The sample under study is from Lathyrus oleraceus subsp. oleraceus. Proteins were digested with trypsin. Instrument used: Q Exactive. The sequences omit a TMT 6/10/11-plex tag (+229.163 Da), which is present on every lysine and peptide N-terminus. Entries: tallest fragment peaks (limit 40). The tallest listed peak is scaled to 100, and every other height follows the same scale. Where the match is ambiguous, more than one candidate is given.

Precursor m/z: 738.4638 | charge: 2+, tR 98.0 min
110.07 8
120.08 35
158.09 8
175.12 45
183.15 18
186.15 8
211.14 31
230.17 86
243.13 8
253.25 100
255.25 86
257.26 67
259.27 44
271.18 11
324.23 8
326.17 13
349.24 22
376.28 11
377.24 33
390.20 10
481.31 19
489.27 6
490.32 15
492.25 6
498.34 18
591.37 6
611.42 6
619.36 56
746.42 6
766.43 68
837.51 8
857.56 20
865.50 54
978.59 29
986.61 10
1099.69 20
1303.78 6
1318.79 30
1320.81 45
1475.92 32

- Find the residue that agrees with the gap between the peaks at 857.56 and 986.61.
  The observed gap, 129.05, agrees with the residue mass of glutamate (E), 129.04.

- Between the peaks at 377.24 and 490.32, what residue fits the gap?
  Taking the difference yields 113.08, in agreement with leucine or isoleucine (L/I), residue mass 113.08.

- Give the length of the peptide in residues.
  Number of residues: 10.

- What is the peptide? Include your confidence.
  FLEFVLPLIR
Conf.: near certain

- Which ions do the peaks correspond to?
  175.12: y1 +R, 498.34: y4 +PLI, 611.42: y5 +L, 857.56: y7 +FV, 986.61: y8 +E, 1099.69: y9 +L, 377.24: b1 +F, 490.32: b2 +L, 619.36: b3 +E, 766.43: b4 +F, 865.50: b5 +V, 978.59: b6 +L, 158.09: y1-NH3, 271.18: y2-NH3, 481.31: y4-NH3, 349.24: a1, 591.37: a3, 837.51: a5, 1475.92: prec, 183.15: internal LP-CO, 211.14: internal LP, 243.13: internal LE, 324.23: internal LPL, 390.20: internal LEF, 489.27: internal LEFV, 120.08: Imm-F, 230.17: cleaved tag